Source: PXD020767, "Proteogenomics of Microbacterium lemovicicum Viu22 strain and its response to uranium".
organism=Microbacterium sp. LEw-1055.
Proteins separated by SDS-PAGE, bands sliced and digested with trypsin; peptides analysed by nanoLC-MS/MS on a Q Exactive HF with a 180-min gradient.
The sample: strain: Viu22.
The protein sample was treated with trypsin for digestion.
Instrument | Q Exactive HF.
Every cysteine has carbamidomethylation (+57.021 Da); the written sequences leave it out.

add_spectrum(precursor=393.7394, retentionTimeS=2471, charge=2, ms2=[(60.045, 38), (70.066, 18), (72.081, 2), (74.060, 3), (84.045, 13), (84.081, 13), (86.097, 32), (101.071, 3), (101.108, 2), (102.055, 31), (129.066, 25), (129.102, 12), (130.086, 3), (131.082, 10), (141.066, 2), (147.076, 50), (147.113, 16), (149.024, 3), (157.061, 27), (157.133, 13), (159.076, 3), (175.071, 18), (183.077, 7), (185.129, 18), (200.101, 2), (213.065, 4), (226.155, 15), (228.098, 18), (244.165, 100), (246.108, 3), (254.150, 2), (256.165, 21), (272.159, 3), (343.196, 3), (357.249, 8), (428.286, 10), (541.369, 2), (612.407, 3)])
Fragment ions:
- 60.045: a1
- 70.066: immonium P
- 84.081: immonium K-NH3
- 86.097: immonium L/I
- 101.108: immonium K
- 129.102: y1-H2O
- 130.086: y1-NH3
- 131.082: int(SA-CO)
- 141.066: int(SA-H2O)
- 147.076: a2
- 147.113: y1
- 157.061: b2-H2O
- 157.133: int(AL-CO)
- 159.076: int(SA)
- 175.071: b2
- 185.129: int(AL)
- 226.155: y2-H2O
- 228.098: b3-H2O
- 244.165: y2
- 246.108: b3
- 254.150: int(SAL-H2O)
- 256.165: int(ALA)
- 272.159: int(SAL)
- 343.196: int(SALA)
- 357.249: y3
- 428.286: y4
- 541.369: y5
- 612.407: y6
Suggested sequence: SSALALPK
Posterior probability: 99%
Elemental formula: C35H63N9O11
Calculated monoisotopic mass: 785.4647 Da